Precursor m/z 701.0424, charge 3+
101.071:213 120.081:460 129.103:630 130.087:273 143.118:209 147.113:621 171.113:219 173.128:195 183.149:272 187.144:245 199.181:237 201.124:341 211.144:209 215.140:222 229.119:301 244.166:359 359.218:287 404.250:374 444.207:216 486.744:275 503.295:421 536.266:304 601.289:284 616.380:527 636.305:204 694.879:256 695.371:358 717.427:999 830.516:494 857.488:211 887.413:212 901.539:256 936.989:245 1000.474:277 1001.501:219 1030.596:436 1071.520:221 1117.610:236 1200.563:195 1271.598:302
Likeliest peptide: VEMERQNLAEAITLAERK, secure
Elemental formula: C88H153N27O30S; Calculated monoisotopic mass: 2100.0997 Da; Error: +2.7 ppm; Protein's organism: Homo sapiens
Assigned peaks:
ion	m/z
y1 +K	147.113
y4 +AER	503.295
y5 +L	616.380
y6 +T	717.427
y6++	359.218
y7 +I	830.516
y8 +A	901.539
y9 +E	1030.596
y16++	936.989
b2 +VE	229.119
b7	887.413
b7++	444.207
b8 +L	1000.474
b9 +A	1071.520
b9++	536.266
b10 +E	1200.563
b11 +A	1271.598
b11++	636.305
y1-H2O	129.103
y1-NH3	130.087
a2	201.124
precursor-NH3+++	695.371
internal IT-CO	187.144
internal IT	215.140
immonium Q	101.071

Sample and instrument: The specimen is from Homo sapiens. Sample details: method: Q Exactive, LC-MS/MS. Cleavage enzyme: trypsin. Precursor fragmentation: HCD.